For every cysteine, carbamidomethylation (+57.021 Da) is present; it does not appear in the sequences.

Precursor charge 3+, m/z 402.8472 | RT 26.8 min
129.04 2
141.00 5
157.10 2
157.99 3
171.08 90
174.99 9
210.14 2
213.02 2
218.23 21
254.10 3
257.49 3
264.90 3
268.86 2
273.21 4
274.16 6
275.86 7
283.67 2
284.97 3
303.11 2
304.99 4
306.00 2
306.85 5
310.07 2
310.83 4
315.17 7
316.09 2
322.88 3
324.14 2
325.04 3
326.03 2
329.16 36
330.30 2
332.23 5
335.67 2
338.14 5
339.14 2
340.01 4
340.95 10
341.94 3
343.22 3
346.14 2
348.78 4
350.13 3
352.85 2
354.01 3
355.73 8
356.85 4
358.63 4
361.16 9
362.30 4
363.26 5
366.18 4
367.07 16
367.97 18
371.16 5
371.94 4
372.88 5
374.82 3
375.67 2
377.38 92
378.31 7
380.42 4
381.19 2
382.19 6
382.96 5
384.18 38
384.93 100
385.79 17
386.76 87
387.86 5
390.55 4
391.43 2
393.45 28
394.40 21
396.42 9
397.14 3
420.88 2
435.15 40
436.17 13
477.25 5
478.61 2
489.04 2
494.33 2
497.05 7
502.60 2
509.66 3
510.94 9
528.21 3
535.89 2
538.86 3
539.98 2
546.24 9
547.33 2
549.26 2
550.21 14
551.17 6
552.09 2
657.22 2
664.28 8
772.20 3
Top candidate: RPAGDCDPYR
Estimated confidence: high
PTMs: only the fixed ones
Chemical formula: C49H75N17O17S
Calculated monoisotopic mass: 1205.5248 Da
Error: -4.1 ppm
Matched intensity: 26%
Cleavages seen: 7 of 9
Measured neutral mass: 1205.520 Da
Residues the ladder does not order: R1-P2, D5-C6
Annotated peaks: 174.99 -> y1 +R, 338.14 -> y2 +Y, 435.15 -> y3 +P, 218.23 -> y3(2+), 550.21 -> y4 +D, 254.10 -> b2 +RP, 325.04 -> b3 +A, 382.19 -> b4 +G, 657.22 -> b6 +DC, 329.16 -> b6(2+), 772.20 -> b7 +D, 386.76 -> b7(2+), 436.17 -> y3 13C, 551.17 -> y4 13C

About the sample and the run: Material from Pieris rapae rapae was analysed. Conditions of this sample: health: wild-caught adult male. Cleavage enzyme: trypsin. Spectra were recorded on Orbitrap Fusion Lumos using CID fragmentation. Expect fragment mass errors of up to 0.5 m/z.